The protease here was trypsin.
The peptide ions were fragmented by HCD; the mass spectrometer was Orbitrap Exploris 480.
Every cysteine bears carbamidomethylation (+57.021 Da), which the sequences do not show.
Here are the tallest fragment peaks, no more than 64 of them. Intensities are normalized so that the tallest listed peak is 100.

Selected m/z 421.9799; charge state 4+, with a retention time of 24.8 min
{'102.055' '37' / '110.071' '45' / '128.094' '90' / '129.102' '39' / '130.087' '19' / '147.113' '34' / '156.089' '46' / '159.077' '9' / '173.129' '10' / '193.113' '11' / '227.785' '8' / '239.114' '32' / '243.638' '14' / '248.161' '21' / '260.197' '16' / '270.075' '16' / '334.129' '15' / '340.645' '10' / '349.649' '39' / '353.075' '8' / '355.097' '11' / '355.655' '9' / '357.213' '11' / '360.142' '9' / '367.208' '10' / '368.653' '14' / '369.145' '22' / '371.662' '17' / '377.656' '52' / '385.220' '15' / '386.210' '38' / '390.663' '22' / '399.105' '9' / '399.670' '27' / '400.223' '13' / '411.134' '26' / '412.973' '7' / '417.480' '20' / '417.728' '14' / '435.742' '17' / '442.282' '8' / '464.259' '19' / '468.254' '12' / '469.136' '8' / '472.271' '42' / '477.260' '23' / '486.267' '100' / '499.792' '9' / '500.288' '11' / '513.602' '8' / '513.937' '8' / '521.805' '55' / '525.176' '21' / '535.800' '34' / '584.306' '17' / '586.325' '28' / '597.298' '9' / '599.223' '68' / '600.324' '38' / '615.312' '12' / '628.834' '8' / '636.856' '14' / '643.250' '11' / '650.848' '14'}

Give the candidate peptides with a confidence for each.
LRESERVTVETHTK (99%)

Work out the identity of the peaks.
b4 (486.267); immonium H (110.071); y1-H2O (129.102); b6++ (386.210); b10++ (600.324); immonium E (102.055); b9++ (535.800); y1 (147.113); b8-H2O++ (477.260); y2 (248.161); prec-H2O++++ (417.480); y1-NH3 (130.087); b7++ (435.742); y3 (385.220); prec-NH3++++ (417.728); b4++ (243.638); b11++ (650.848); b5 (615.312); b4-H2O (468.254); y3++ (193.113); y3-H2O (367.208); b5-H2O (597.298); b13+++ iso1 (513.937); b13+++ (513.602)

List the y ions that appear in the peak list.
y1, y2 and y3.